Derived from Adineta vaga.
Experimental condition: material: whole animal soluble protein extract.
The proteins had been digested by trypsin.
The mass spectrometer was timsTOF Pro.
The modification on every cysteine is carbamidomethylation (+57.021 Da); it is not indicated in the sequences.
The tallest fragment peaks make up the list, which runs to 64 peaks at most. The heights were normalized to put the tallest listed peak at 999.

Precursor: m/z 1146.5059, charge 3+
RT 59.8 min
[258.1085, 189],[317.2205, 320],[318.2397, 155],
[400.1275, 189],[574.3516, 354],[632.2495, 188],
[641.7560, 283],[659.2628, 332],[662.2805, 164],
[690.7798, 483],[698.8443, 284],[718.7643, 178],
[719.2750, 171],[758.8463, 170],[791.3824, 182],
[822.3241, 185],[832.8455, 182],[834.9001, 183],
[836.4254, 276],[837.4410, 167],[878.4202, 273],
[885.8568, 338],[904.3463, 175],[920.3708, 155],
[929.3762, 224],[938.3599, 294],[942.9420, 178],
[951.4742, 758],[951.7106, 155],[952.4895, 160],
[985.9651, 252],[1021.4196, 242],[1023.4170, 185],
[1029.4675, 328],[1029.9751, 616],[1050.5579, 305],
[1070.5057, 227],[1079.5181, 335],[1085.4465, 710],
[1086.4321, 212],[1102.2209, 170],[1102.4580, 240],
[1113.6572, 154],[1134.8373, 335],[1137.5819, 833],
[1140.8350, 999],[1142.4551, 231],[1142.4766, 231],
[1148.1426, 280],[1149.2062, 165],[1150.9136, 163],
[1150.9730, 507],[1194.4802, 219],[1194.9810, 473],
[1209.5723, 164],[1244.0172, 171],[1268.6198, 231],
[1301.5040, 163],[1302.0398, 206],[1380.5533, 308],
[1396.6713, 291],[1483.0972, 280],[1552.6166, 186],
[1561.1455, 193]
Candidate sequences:
- KGDNEDYDSEQVSSQSSGQQMSVDDFTGVGIK, 99%
PTMs: none
Chemical formula: C140H217N39O60S
Calculated monoisotopic mass: 3436.4849 Da
Precursor error: +3.2 ppm
Cleavages seen: 15 of 31
Precursor neutral mass: 3436.496 Da
Assignments: 258.1085 -> int(EQ) | 317.2205 -> y(3) | 574.3516 -> y(6) | 632.2495 -> b(11)-H2O^2 | 659.2628 -> b(6) | 690.7798 -> b(12)^2 | 698.8443 -> y(13)^2 | 791.3824 -> y(15)^2 | 822.3241 -> b(7) | 832.8455 -> b(15)-H2O^2 | 834.9001 -> y(16)^2 | 878.4202 -> y(17)^2 | 920.3708 -> b(17)-NH3^2 | 951.4742 -> y(9) | 985.9651 -> y(19)^2 | 1021.4196 -> b(19)^2 | 1029.4675 -> y(20)^2 | 1029.9751 -> y(20)^2 iso1 | 1050.5579 -> y(10) | 1070.5057 -> y(21)-NH3^2 | 1085.4465 -> b(20)^2 | 1137.5819 -> y(11) | 1140.8350 -> p-NH3^3 | 1142.4551 -> b(21)-NH3^2 | 1150.9730 -> b(21)^2 | 1194.4802 -> b(22)^2 | 1194.9810 -> b(22)^2 iso1 | 1244.0172 -> b(23)^2 | 1268.6198 -> y(12) | 1380.5533 -> b(12) | 1396.6713 -> y(13) | 1483.0972 -> b(27)^2 | 1552.6166 -> b(29)-NH3^2 | 1561.1455 -> b(29)^2